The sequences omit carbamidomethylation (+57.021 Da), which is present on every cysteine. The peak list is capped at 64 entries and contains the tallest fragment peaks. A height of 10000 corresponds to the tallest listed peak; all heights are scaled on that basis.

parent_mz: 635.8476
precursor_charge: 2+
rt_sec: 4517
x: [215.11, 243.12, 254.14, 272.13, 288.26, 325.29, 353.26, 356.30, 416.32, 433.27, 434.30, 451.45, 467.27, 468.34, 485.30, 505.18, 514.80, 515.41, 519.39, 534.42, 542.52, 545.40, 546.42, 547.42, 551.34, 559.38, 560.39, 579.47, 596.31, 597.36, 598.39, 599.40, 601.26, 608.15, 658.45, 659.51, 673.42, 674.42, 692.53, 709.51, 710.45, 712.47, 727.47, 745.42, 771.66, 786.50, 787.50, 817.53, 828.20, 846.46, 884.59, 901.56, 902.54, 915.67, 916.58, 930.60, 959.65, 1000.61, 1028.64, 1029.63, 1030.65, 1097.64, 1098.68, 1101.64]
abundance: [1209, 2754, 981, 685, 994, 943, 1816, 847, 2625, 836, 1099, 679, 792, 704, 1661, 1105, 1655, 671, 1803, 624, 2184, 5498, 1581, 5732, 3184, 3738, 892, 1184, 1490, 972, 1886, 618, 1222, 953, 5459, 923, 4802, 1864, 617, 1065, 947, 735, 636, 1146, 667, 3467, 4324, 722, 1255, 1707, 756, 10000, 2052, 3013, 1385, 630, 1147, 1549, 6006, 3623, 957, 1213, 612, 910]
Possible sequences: {"IEIEINPSDLK": 0.99}
Modified residues: none
Theoretical neutral mass: 1269.6816 Da
Error: -0.8 ppm
Intensity explained: 35%
Backbone bonds with an ion: 6 of 10
Protein: Peptide chain release factor 1 (prfA, Q601F9)
Residues: 216-226
Protein's organism: Mesomycoplasma hyopneumoniae
Observed mass: 1269.681 Da
Residues the ladder does not order: P7-K11
Annotation: a2 215.11 | b2 243.12 | b3 356.30 | b4-H2O 467.27 | b4 485.30 | y9 2+ 514.80 | y5 559.38 | y5 M+1 560.39 | y10 2+ 579.47 | b5 598.39 | b5 M+1 599.40 | y6 673.42 | y6 M+1 674.42 | b6 712.47 | y7 786.50 | y8 915.67 | y8 M+1 916.58 | y9 1028.64 | y9 M+1 1029.63

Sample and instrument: Species in the dataset: Mesomycoplasma hyopneumoniae 232 and Mycoplasma feriruminatoris. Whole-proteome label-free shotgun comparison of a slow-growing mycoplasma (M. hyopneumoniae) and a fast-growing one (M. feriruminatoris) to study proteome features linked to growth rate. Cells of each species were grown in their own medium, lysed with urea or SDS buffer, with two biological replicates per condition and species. Proteolytic enzyme: trypsin. For these measurements the instrument was LTQ Orbitrap Velos and fragmentation was done by CID. Fragment tolerance: 0.5 m/z.